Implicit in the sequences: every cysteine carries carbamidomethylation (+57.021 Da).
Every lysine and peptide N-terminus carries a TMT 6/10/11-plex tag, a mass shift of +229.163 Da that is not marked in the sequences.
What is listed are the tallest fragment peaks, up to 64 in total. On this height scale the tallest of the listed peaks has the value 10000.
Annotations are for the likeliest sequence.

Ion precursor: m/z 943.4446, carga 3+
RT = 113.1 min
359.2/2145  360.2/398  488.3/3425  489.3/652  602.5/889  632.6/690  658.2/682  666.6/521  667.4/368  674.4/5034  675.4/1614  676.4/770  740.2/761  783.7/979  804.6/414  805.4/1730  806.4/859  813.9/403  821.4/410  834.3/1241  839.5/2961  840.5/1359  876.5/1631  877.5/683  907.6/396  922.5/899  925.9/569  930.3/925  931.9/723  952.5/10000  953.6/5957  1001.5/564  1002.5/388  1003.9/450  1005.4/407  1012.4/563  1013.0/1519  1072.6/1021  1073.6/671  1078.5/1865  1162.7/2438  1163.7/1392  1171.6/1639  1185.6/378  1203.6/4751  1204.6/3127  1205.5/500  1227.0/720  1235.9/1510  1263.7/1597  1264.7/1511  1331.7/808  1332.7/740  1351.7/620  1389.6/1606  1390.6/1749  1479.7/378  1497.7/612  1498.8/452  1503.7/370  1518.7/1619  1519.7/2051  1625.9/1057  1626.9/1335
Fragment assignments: y3 or b1 359.2; y4 or b2 488.3; y11 2+ 602.5; y12 2+ 666.6; y6 674.4; y6 iso1 675.4; y13 2+ 740.2; y14 2+ 783.7; b12-H2O 2+ 804.6; y7 805.4; y7 iso1 806.4; b5-H2O 821.4; y15 2+ 834.3; b5 839.5; b5 iso1 840.5; y8 876.5; y8 iso1 877.5; b6 952.5; b6 iso1 953.6; y9 1005.4; b17 2+ 1078.5; b8 1162.7; b8 iso1 1163.7; y11-H2O 1185.6; y11 1203.6; y11 iso1 1204.6; y22 2+ or b20 2+ 1235.9; b9 1263.7; b9 iso1 1264.7; y12 1331.7; b11-H2O 1479.7; b11 1497.7; b11 iso1 1498.8; b12 1625.9
Proposed peptides: {"EESTYLPLTSM[Oxidation]QPTEAMGEEPSR": "99%"}
Modified residues: oxidation on M11 | Elemental formula: C116[13C]4H191N28[15N]O45S2 | Backbone bonds with an ion: 11 of 22 | Protein: Intercellular adhesion molecule 3 (ICAM3, P32942) | Protein positions: 523-545 | Measured neutral mass: 2827.312 Da | Stretches of unproven order: E1-Y5, P7-L8, P13-T14, G18-R23

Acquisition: The sample was taken from Homo sapiens. Recorded for this sample: run type: fraction series; strain: Jurkat; material: cells; health: T-cell acute lymphoblastic leukemia cell line; time: 4 hours; tmt channels: vehicle (DMSO) x3, ALV1 1 µM, ALV2 1 µM; fraction: 24. Enzymatic digestion was performed using trypsin. The mass spectrometer used was Orbitrap Fusion Lumos, with CID as the fragmentation method. The fragment scans are low resolution (about ±0.5 m/z).